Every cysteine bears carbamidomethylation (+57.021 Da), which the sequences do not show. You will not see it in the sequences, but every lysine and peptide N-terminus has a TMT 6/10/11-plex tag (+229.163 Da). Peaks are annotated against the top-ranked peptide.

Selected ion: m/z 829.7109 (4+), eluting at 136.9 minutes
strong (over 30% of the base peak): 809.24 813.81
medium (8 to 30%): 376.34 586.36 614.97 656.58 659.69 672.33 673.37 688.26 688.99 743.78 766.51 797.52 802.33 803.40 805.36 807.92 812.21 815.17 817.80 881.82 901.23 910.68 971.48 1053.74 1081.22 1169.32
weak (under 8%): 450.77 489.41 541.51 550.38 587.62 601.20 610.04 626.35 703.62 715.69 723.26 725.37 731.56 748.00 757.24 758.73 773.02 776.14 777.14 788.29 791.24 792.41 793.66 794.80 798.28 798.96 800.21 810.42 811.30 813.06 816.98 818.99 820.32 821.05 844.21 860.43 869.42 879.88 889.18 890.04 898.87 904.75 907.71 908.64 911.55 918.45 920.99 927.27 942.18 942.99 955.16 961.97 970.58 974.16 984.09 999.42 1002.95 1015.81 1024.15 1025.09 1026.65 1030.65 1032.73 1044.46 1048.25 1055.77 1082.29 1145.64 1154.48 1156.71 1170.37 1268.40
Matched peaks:
376.34 y1+
489.41 y2+
586.36 y3+
614.97 b7++
673.37 y4+
688.26 b8++
815.17 y13++
881.82 b20+++
901.23 b12++
971.48 b5+
1026.65 y7+
Matches:
- AKLEAQEM[Oxidation]PSQLFTLGASEHSPLK 99%
Elemental formula: C139[13C]12H246N33[15N]3O44S
Calculated mass: 3314.8153 Da
Mass error: -0.2 ppm
Matched intensity: 16%
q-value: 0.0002
From protein: Nectin-2 (NECTIN2, Q92692)
Taxon: Homo sapiens
Precursor neutral mass: 3314.814 Da

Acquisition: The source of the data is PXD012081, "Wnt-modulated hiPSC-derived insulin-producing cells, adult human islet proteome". The sample is from Homo sapiens. Conditions of this sample: run type: fraction series; material: hiPSC-derived pancreatic endocrine cells and adult pancreatic islets (mixed in TMT pool); extract: basic pH reversed-phase peptide fraction. Digestion protease: trypsin. Instrument = Orbitrap Fusion; fragmentation = CID. Fragment m/z values are accurate only to about 0.5.